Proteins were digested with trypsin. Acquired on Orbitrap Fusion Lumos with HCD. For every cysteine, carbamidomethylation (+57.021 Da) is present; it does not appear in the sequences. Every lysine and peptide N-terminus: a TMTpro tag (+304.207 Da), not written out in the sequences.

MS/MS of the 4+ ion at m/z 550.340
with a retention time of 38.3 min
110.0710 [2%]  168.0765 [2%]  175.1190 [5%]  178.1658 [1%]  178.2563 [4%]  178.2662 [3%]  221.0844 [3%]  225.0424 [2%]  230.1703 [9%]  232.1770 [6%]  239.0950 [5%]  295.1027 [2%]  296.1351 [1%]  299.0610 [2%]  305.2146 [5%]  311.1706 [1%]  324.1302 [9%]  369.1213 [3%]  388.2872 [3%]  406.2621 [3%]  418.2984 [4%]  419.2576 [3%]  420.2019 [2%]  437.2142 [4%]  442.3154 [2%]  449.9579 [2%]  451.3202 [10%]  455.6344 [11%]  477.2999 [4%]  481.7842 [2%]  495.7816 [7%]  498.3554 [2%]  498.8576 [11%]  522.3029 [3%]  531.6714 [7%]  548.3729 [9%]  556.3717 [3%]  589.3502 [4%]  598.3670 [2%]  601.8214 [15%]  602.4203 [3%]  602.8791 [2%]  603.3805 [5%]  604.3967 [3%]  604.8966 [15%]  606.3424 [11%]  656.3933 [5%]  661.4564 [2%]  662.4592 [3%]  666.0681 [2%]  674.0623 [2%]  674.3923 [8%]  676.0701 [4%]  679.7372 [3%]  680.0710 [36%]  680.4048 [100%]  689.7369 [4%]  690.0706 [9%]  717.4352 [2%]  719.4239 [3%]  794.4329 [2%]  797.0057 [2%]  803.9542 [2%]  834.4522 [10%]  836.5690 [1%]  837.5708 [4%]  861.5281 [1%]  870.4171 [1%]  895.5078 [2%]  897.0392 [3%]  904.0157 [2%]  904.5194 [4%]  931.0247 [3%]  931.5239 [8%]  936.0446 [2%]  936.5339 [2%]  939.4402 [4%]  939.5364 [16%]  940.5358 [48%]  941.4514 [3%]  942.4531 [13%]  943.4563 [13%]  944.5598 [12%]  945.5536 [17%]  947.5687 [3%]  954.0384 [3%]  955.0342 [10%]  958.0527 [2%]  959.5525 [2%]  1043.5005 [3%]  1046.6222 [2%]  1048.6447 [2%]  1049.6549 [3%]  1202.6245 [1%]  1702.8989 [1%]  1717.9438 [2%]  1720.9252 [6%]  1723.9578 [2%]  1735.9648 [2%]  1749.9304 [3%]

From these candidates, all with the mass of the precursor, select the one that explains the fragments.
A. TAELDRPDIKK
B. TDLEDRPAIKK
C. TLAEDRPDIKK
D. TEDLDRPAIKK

TAELDRPDIKK, labeled A. Counting the matched b and y ions gives 19 for A, 8 for B, 14 for C and 8 for D.

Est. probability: 99%
Peak labels:
604.8966 y5 2+
601.8214 b8 2+
498.8576 y3 2+
455.6344 y6 3+
606.3424 b3
451.3202 y1
834.4522 b5
531.6714 y8 3+
495.7816 b6 2+
305.2146 intact tag
477.2999 b2
897.0392 y10 2+
406.2621 b1
556.3717 y4 2+
719.4239 b4
797.0057 y8 2+
442.3154 y2 2+
598.3670 y10 3+
1202.6245 b8
861.5281 y9 2+